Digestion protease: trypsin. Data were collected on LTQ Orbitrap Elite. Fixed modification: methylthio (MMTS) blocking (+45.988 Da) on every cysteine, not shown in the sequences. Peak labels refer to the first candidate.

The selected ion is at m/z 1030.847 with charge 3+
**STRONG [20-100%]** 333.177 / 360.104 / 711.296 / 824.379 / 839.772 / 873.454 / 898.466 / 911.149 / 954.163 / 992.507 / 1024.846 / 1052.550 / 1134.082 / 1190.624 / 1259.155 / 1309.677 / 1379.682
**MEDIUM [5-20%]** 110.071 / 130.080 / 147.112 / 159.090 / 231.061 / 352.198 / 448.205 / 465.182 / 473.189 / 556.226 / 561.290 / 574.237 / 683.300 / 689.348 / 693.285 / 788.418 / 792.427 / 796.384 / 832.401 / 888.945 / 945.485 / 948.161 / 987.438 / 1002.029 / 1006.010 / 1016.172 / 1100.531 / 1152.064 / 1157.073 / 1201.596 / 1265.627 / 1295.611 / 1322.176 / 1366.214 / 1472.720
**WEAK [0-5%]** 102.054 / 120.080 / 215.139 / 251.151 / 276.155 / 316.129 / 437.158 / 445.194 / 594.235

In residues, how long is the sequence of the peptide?
26 residues.

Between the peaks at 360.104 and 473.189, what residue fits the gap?
The distance between the peaks is 113.085, which fits the residue mass of leucine or isoleucine (L/I), 113.084.

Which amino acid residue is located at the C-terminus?
Lysine (K).

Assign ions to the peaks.
147.112,y1
276.155,y2
333.177,y3
448.205,y4
561.290,y5
689.348,y6
788.418,y7
1295.611,y11
832.401,y14++
888.945,y15++
945.485,y16++
1002.029,y17++
1052.550,y18++
1134.082,y19++
1190.624,y20++
1259.155,y21++
1309.677,y22++
1366.214,y23++
911.149,y23+++
954.163,y24+++
992.507,y25+++
231.061,b2
360.104,b3
473.189,b4
574.237,b5
711.296,b6
824.379,b7
987.438,b8
792.427,b13++
898.466,b15++
1006.010,b17++
1152.064,b19++
1265.627,b21++
1322.176,b22++
1379.682,b23++
1472.720,b25++
556.226,b5-H2O
693.285,b6-H2O
445.194,a4
683.300,a6
796.384,a7
1024.846,parent-H2O+++
215.139,internal LT
251.151,internal HL
352.198,internal LTH
102.054,immonium E
110.071,immonium H

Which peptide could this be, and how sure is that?
DDELTHLYTLILRPDNTYEVQIDGEK
Match confidence: very strong, 99%